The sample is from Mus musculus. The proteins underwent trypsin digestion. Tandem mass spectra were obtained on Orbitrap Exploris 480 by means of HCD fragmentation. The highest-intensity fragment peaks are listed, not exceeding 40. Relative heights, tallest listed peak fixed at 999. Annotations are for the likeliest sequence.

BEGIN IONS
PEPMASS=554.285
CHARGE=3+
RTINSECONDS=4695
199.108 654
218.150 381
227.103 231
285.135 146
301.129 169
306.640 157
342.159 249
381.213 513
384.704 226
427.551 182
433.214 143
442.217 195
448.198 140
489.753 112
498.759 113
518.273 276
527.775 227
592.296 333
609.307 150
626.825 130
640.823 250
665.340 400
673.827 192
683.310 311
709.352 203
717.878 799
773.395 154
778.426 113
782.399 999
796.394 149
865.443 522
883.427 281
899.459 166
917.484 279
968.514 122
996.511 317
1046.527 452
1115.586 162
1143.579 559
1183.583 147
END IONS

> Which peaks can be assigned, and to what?
218.150 y2, 381.213 y3, 518.273 y4, 665.340 y5, 778.426 y6, 717.878 y13 2+, 782.399 y14 2+, 227.103 b2, 306.640 b6 2+, 683.310 b7, 342.159 b7 2+, 796.394 b8, 883.427 b9, 442.217 b9 2+, 996.511 b10, 498.759 b10 2+, 1143.579 b11, 640.823 b12 2+, 773.395 y14-H2O 2+, 433.214 b9-H2O 2+, 489.753 b10-H2O 2+, 199.108 a2, 968.514 a10, 1115.586 a11, 285.135 internal FH, 301.129 internal HY, 448.198 internal FHY

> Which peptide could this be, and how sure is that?
PEGGRDAISIFHYAK (prob. 0.99)

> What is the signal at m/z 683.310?
The m/z 683.310 peak is b7, meaning the first 7 residues (PEGGRDA), charge 1+.